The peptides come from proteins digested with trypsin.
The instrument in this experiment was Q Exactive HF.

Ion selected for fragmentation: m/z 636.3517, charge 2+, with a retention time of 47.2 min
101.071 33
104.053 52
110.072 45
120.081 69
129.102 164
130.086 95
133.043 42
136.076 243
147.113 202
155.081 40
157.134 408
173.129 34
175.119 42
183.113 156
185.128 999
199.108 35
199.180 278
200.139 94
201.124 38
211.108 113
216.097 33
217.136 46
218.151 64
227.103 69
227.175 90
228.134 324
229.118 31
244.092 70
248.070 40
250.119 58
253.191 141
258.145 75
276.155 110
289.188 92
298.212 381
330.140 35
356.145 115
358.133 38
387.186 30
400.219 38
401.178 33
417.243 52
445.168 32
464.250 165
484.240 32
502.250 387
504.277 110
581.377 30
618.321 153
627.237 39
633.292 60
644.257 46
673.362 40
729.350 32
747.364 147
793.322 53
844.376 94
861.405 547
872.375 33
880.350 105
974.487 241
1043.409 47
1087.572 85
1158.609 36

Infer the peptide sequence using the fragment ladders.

In neutral form, the 2+ precursor at m/z 636.3517 has a mass of 1270.689 Da.

Reading the y ions from the C-terminus, with water plus a proton (19.018) as the start:
y1 147.113: +128.095 = K
y2 218.151: +71.038 = A
y3 289.188: +71.037 = A
y4 417.243: +128.055 = Q
y5 504.277: +87.034 = S
y6 618.321: +114.044 = N
y7 747.364: +129.043 = E
y8 861.405: +114.041 = N
y9 974.487: +113.082 = L/I
y10 1087.572: +113.085 = L/I
y11 1158.609: +71.037 = A
Going from the last y ion to the whole peptide (MH+): 113.09 = L/I

From a start of one proton (1.007), the b ions read from the N-terminal end:
b2 185.128: +184.121 = possibly A + L/I (order not shown)
b3 298.212: +113.084 = L/I

Matched peptide: IALINENSQAAK. Calculated mass: 1270.688 Da. The mass differences alone cannot distinguish L from I.

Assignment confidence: 99%
Assigned peaks: 101.071 is imm. Q, 129.102 is y1-H2O, 130.086 is y1-NH3, 147.113 is y1, 157.134 is a2, 185.128 is b2, 199.180 is int(LI-CO), 200.139 is y2-H2O, 201.124 is y2-NH3, 216.097 is int(SQ), 218.151 is y2, 227.175 is int(LI), 228.134 is int(IN), 244.092 is int(NE), 289.188 is y3, 298.212 is b3, 330.140 is int(NSQ), 358.133 is int(NEN), 400.219 is y4-NH3, 401.178 is int(NSQA), 417.243 is y4, 445.168 is int(NENS), 504.277 is y5, 618.321 is y6, 729.350 is y7-H2O, 747.364 is y7, 844.376 is y8-NH3, 861.405 is y8, 974.487 is y9, 1087.572 is y10, 1158.609 is y11